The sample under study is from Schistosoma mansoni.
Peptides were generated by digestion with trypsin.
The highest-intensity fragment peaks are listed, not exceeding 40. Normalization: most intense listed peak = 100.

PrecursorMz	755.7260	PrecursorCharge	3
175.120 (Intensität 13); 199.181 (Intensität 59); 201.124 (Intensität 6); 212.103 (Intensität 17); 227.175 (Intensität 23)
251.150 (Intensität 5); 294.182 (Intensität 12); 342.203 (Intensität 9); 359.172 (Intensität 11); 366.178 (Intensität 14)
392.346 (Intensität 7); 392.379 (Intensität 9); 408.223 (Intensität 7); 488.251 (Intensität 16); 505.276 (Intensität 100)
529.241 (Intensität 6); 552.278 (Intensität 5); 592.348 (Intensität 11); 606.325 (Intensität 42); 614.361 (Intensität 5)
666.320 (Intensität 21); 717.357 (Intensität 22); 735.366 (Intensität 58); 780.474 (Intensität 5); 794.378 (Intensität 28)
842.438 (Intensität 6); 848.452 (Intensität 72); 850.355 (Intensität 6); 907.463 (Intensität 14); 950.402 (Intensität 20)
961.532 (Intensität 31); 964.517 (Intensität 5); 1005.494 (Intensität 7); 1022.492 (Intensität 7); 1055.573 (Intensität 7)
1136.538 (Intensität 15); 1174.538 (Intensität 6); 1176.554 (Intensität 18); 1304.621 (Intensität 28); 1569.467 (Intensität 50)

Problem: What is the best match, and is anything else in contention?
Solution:
  LIDIHYSYNGQLLETPNFK	99%

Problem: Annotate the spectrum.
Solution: y4 (505.276); y7 (848.452); a2 (199.181); y6 (735.366); y5 (606.325); y8 (961.532); b11 (1304.621); b2 (227.175); y6-18 (717.357); b10 (1176.554); int(PN) (212.103); y4-17 (488.251); int(DIH) (366.178); y2 (294.182); b5 (592.348); int(PNF) (359.172); b3 (342.203); b8 (1005.494); y3 (408.223); int(DIHY) (529.241); b7 (842.438); int(IH) (251.150)
Apparently also in the isolation window: IILNQSNMSMNDIQNTFER/3 at m/z 756.70, with y1 (175.120); y4 (552.278); y5 (666.320); y6 (794.378); y7 (907.463); y8 (1022.492); y9 (1136.538)